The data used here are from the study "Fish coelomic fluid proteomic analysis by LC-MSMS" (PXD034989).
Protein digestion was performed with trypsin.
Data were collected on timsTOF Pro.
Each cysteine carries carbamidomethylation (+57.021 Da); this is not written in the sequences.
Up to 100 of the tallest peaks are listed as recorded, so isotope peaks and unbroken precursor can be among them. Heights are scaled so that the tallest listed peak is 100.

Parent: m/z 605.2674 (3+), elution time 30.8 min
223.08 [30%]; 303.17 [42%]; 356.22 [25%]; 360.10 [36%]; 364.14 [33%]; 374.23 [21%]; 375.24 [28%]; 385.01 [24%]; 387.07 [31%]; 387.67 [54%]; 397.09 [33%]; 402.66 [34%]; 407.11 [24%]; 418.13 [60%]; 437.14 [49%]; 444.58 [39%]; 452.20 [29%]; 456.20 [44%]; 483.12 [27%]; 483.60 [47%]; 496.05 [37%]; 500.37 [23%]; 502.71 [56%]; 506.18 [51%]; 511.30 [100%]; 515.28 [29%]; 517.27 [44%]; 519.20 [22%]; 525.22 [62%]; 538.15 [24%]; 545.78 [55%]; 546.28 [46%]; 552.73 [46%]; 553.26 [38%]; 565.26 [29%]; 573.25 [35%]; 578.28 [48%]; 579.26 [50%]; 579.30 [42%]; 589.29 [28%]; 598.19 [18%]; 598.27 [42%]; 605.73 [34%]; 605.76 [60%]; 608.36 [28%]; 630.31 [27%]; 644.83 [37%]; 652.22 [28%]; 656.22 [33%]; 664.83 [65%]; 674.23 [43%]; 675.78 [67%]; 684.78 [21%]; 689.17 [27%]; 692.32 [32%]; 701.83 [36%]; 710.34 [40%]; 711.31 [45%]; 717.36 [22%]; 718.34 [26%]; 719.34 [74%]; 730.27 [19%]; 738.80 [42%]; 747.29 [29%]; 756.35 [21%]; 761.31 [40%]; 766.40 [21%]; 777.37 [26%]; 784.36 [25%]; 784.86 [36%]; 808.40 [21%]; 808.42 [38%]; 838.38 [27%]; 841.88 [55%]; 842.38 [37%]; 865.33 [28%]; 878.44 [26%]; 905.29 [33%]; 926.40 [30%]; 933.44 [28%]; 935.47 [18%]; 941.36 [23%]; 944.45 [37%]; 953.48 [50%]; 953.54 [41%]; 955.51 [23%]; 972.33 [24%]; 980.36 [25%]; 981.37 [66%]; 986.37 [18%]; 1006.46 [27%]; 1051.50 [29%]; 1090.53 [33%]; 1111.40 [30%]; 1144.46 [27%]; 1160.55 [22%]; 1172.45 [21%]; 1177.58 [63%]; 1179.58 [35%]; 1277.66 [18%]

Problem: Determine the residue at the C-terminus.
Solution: K (lysine).

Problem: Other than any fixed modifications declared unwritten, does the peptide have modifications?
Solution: No reportable modification.

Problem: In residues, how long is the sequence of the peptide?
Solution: Length: 15 residues.

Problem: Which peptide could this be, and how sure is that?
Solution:
1. MDMCVSHQQWHGVAK	99%

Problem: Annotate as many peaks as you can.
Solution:
  511.30 y5+
  1177.58 y10+
  545.78 y9++
  841.88 y14++
  953.48 y8+
  546.28 y9++ M+1
  710.34 y12-NH3++
  842.38 y14++ M+1
  360.10 b3-H2O+
  784.86 y13++ M+1
  1090.53 y9+
  589.29 y10++
  630.31 y11-NH3++
  356.22 y4-H2O+
  784.36 y13++
  538.15 b4+
  972.33 b8-NH3+
  1160.55 y10-NH3+
  808.40 y7-NH3+
  374.23 y4+

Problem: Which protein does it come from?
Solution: Amyloid beta (A4) precursor-like protein 2 (A0A8C2GTT1, Cyprinus carpio), residues 148 to 162 (shared; other genes: 21).